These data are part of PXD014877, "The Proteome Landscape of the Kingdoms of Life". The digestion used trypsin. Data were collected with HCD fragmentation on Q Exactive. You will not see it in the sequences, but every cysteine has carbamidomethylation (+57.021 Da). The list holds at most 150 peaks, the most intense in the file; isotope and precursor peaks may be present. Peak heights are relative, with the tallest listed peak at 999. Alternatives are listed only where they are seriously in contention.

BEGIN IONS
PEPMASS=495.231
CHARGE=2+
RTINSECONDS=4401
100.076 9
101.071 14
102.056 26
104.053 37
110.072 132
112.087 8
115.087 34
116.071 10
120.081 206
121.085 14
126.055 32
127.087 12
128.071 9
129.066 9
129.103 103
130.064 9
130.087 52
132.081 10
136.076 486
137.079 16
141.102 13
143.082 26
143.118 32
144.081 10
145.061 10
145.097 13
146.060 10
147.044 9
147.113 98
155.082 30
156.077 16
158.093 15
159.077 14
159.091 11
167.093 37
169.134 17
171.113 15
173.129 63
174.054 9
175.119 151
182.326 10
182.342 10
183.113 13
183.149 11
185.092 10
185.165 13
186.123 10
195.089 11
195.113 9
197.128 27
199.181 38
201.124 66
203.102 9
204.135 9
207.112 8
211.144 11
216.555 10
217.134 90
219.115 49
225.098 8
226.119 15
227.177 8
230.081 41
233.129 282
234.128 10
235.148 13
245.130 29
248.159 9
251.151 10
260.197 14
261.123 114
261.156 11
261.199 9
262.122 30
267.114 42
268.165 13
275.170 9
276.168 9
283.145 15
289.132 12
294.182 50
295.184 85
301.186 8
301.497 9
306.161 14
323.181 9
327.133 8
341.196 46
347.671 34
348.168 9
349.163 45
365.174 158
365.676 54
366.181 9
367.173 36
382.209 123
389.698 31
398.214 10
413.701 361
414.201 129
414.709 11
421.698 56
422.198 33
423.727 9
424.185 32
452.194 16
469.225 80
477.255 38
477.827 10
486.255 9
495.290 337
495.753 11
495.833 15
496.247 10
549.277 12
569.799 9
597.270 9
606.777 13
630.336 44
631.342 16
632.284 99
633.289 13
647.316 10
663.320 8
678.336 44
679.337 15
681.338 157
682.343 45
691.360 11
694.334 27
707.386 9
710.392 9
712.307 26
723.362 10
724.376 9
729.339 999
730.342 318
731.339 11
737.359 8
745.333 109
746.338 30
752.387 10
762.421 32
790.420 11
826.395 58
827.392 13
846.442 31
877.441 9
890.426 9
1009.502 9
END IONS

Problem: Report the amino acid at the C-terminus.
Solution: Residue: arginine (R).

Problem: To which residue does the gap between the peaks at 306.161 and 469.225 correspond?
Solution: Gap of 163.064 observed, consistent with residue mass 163.063 for tyrosine (Y).

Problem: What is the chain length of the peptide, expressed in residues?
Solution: 7 residues in total.

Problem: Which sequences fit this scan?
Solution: YPPYYMR [99%]

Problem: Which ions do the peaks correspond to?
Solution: y1 175.119, y2 306.161, y3 469.225, y4 632.284, y5 729.339, y5^2 365.174, y6 826.395, y6^2 413.701, b2 261.123, y1-NH3 158.093, y2-NH3 289.132, y3-NH3 452.194, a2 233.129, int(PP) 195.113, int(YY) 327.133, int(PYY) 424.185, immonium M 104.053, immonium R-NH3 112.087, immonium Y 136.076, immonium Y iso1 137.079, y5^2 iso1 365.676, y5^2 iso2 366.181, y6^2 iso1 414.201, y4 iso1 633.289, y5 iso1 730.342, y5 iso2 731.339, y6 iso1 827.392

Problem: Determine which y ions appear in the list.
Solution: y1, y2, y3, y4, y5 and y6.